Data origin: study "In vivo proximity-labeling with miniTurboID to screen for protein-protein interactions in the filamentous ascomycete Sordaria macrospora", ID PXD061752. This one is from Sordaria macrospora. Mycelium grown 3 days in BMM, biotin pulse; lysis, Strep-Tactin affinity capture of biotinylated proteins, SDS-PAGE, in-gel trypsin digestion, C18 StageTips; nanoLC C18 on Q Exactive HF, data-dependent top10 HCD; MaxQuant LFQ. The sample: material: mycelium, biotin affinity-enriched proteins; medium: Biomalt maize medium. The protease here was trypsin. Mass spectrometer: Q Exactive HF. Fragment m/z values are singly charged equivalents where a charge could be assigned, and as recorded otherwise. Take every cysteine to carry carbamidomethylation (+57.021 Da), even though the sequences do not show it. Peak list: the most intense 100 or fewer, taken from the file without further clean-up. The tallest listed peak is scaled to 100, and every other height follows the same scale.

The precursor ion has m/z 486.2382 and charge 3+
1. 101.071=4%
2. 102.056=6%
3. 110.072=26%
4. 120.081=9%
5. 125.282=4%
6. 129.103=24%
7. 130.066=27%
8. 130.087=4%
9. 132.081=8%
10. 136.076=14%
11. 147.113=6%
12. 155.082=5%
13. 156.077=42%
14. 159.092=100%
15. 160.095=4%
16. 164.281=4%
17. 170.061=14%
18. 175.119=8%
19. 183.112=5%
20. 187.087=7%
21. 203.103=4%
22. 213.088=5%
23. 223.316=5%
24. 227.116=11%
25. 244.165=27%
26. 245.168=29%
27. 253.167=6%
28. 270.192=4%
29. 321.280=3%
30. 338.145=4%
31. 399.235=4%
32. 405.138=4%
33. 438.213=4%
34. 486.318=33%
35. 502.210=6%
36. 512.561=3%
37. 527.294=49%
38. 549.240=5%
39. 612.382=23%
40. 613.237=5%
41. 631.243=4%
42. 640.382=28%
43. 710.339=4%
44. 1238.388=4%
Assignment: LREQIWEM(ox)QAH, 99%
Mods: oxidation on M8 | Calculated monoisotopic mass: 1455.6929 Da | Cleavages seen: 8 of 10 | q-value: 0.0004 | Protein match: Uncharacterized protein (SMACR_05559, A0A8S8ZTV1) | Protein positions: 157-167 | Protein's organism: Sordaria macrospora | Neutral mass: 1455.693 Da | Residues the ladder does not order: L1-R2, M8-Q9
Fragment annotation:
immonium Q	101.071
immonium E	102.056
immonium H	110.072
y1	156.077
immonium W	159.092
immonium W isotope	160.095
y2	227.116
b2-NH3	253.167
b2	270.192
y3-NH3	338.145
b3	399.235
y4-CH4SO	438.213
y4	502.210
b4	527.294
a5	612.382
y5-H2O	613.237
y5	631.243
b5	640.382